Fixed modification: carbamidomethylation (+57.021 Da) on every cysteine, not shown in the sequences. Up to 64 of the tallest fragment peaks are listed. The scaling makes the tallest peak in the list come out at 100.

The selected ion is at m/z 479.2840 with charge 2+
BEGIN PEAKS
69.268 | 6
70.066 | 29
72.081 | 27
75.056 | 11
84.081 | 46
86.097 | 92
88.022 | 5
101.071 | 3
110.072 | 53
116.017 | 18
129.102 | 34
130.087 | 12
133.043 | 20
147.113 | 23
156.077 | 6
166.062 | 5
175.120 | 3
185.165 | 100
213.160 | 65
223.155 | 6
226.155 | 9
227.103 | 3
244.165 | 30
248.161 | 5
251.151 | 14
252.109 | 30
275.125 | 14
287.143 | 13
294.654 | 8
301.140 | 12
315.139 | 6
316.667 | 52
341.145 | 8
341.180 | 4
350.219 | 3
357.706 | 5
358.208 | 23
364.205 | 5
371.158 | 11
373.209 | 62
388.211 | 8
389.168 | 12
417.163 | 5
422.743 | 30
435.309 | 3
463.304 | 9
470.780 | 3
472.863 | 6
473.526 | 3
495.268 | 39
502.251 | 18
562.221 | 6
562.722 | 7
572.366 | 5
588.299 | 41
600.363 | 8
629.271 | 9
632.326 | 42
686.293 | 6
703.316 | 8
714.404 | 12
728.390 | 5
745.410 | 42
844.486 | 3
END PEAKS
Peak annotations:
147.113	y1
244.165	y2
358.208	y3
495.268	y4
632.326	y5
316.667	y5^2
745.410	y6
373.209	y6^2
844.486	y7
422.743	y7^2
213.160	b2
463.304	b4
600.363	b5
714.404	b6
357.706	b6^2
129.102	y1-18
130.087	y1-17
226.155	y2-18
341.180	y3-17
728.390	y6-17
185.165	a2
435.309	a4
572.366	a5
223.155	internal IH-28
251.151	internal IH
252.109	internal HN
275.125	internal HH
350.219	internal VIH
388.211	internal IHH
389.168	internal HHN
502.251	internal IHHN
70.066	immonium P
72.081	immonium V
84.081	immonium K-17
86.097	immonium L/I
110.072	immonium H
Potential peptides:
  LVIHHNPK | 99%
Molecular formula: C44H72N14O10
Mass error: -2.2 ppm
Backbone bonds with an ion: 7 of 7
Observed mass: 956.553 Da

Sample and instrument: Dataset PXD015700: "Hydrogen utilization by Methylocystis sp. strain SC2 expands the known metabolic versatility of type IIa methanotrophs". Sample origin: Methylocystis hydrogenophila. Recorded for this sample: strain: SC2; material: cells. The proteins had been digested by trypsin. Instrument used: Q Exactive.